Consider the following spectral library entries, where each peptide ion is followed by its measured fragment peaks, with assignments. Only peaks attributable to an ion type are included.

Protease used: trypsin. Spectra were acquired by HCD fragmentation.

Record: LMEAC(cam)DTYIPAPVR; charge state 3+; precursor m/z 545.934
> 141.102 0.044 [int. PA-CO]
> 169.097 0.042 [int. PA]
> 169.134 0.077 [int. PV-CO]
> 175.119 0.084 [y1]
> 197.128 0.033 [int. PV]
> 217.137 0.056 [a2]
> 232.075 0.012 [int. AC(cam)]
> 245.132 0.034 [b2]
> 257.160 0.013 [y2-NH3]
> 261.089 0.018 [int. ME]
> 270.168 0.109 [y5 2+]
> 276.064 0.017 [int. C(cam)D]
> 332.127 0.026 [int. MEA]
> 343.106 0.013 [int. EAC(cam)-H2O]
> 347.102 0.016 [int. AC(cam)D]
> 354.213 0.103 [y3-NH3]
> 359.101 0.037 [int. C(cam)DT-H2O]
> 361.117 0.012 [int. EAC(cam)]
> 371.240 0.161 [y3]
> 374.174 0.021 [b3]
> 377.112 0.032 [int. C(cam)DT]
> 425.250 0.018 [y4-NH3]
> 442.277 0.069 [y4]
> 445.215 0.023 [b4]
> 448.150 0.015 [int. AC(cam)DT]
> 476.148 0.017 [int. EAC(cam)D]
> 493.229 0.011 [int. DTYI]
> 522.305 0.041 [y5-NH3]
> 539.330 1.000 [y5]
> 652.414 0.049 [y6]
> 720.266 0.021 [b6]
> 803.306 0.037 [b7-H2O]
> 815.477 0.019 [y7]
> 821.321 0.036 [b7]
> 966.366 0.015 [b8-H2O]
> 984.384 0.015 [b8]
Certainty: 0.99